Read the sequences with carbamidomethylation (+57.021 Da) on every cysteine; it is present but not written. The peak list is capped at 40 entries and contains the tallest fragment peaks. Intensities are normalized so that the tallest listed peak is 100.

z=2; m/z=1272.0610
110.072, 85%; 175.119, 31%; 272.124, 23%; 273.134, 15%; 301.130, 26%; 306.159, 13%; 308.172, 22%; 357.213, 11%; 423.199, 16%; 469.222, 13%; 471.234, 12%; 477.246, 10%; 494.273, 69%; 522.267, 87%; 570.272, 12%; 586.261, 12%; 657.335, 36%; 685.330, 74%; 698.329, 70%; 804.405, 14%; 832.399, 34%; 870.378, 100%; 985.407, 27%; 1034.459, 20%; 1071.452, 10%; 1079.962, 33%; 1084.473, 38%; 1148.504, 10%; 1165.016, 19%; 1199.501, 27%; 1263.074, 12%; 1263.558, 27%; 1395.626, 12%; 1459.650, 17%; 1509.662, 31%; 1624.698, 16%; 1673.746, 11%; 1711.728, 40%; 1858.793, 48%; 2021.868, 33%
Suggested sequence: VDGLHYFSDNK[+68.0262]DVDGDQTYMR
Confidence: high
Alternatives: nothing close
Mass error: +0.1 ppm
Explained intensity: 96%
Backbone bonds with an ion: 18 of 20
Protein match: Outer membrane porin C (ompC, P06996)
Protein positions: 38-58
Measured neutral mass: 2542.107 Da
Residues whose order the peaks leave open: V1-D2, G15-D16
Ions assigned:
110.072 → H immonium
175.119 → y1
272.124 → b3
273.134 → int HY-CO
301.130 → int HY
306.159 → y2
308.172 → int GLH
423.199 → int DGLH
469.222 → y3
471.234 → int GLHY
494.273 → a5
522.267 → b5
570.272 → y4
657.335 → a6
685.330 → b6
698.329 → y5
804.405 → a7
832.399 → b7
870.378 → y7
985.407 → y8
1034.459 → b9
1071.452 → y17-NH3 2+
1079.962 → y17 2+
1084.473 → y9
1148.504 → b10
1165.016 → y19 2+
1199.501 → y10
1263.558 → precursor-NH3 2+
1395.626 → y11
1459.650 → b12
1509.662 → y12
1624.698 → y13
1673.746 → b14
1711.728 → y14
1858.793 → y15
2021.868 → y16

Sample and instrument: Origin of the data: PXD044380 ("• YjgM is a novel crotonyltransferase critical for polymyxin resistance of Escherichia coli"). Organism: Escherichia coli. The sample: material: whole-cell protein; genotype: wild type; extract: crotonyl-lysine peptide enrichment. Digestion: trypsin. MS2 spectra: HCD, acquired on Q Exactive.